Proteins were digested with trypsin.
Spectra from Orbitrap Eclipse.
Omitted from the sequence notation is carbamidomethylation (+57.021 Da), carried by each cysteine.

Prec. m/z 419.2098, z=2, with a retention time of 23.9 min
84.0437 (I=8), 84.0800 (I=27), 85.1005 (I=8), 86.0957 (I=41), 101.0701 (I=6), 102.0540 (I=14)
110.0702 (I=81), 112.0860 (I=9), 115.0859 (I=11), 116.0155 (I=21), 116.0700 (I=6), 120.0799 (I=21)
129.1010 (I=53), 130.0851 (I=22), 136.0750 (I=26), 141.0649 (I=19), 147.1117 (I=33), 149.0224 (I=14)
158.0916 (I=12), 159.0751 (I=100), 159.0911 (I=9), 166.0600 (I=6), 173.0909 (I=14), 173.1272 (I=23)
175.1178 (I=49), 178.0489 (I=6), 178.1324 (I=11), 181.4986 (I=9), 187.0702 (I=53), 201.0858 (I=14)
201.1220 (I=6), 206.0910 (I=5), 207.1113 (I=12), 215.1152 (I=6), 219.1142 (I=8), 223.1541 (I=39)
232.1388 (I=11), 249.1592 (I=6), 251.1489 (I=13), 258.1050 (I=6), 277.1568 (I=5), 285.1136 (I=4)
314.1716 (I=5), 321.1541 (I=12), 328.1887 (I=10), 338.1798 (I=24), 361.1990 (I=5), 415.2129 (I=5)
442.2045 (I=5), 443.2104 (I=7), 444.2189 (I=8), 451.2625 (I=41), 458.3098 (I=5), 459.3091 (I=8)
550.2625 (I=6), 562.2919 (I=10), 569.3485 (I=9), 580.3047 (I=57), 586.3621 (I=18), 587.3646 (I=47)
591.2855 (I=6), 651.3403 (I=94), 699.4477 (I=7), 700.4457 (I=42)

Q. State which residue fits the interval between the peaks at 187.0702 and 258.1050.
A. They sit 71.0348 apart, and that matches alanine (A) (residue mass 71.0371).

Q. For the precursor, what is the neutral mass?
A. The value is 836.405 Da, the product of (m/z − 1.00728) and 2.

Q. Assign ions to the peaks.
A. 84.04 is imm. E-H2O, 86.10 is imm. L/I, 102.05 is imm. E, 112.09 is imm. R-NH3, 136.08 is imm. Y, 158.09 is y1-NH3, 159.08 is a2, 173.09 is int AE-CO, 175.12 is y1, 187.07 is b2, 201.09 is int AE, 258.11 is b3, 321.15 is y2-NH3, 338.18 is y2, 451.26 is y3, 562.29 is y4-H2O, 580.30 is y4, 651.34 is y5

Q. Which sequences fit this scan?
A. DAAELYR, probability 99%

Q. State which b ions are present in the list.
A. b2 and b3.